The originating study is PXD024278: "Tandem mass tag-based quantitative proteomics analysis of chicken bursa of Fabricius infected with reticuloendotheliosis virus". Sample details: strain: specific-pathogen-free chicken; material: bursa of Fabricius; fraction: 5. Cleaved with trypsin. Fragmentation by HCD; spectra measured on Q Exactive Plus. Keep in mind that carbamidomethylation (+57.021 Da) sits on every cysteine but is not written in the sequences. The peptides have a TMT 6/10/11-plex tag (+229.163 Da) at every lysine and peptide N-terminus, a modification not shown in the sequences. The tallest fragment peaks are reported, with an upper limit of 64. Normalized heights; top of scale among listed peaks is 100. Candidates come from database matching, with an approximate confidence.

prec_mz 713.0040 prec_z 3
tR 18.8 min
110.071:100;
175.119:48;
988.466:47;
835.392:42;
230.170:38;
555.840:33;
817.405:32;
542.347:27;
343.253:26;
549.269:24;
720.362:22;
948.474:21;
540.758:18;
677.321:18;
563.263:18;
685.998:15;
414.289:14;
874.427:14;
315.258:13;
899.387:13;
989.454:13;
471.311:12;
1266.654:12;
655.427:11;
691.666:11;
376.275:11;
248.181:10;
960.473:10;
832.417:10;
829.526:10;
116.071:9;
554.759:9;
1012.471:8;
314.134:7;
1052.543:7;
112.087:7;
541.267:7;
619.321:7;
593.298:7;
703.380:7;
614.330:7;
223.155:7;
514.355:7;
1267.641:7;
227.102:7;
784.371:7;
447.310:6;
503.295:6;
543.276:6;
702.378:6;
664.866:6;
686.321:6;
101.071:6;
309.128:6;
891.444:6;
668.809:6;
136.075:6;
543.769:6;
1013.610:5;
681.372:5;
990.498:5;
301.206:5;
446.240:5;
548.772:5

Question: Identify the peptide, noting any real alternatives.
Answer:
1. LQACDGNHIDTM(ox)FVDR (0.99)

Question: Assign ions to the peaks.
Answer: {"101.071": "Imm-Q", "110.071": "Imm-H", "112.087": "Imm-R-17", "175.119": "y1", "230.170": "intact tag", "309.128": "internal-GNH", "315.258": "a1", "343.253": "b1", "471.311": "b2", "514.355": "a3", "542.347": "b3", "554.759": "b8-17^2+", "563.263": "b8^2+", "619.321": "y5-64", "668.809": "b10-17^2+", "677.321": "b10^2+", "691.666": "precursor-64^3+", "702.378": "b4", "720.362": "y6-64", "784.371": "y6", "817.405": "b5", "835.392": "y7-64", "874.427": "b6", "899.387": "y7", "948.474": "y8-64", "960.473": "a7", "988.466": "b7", "1012.471": "y8"}

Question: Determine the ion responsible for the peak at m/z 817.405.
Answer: The signal at m/z 817.405 corresponds to b5, namely the first 5 residues (LQACD), charge 1+.

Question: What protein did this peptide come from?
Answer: Abhydrolase domain containing 16A, phospholipase (A0A8V0WZV8), residues 235 to 250.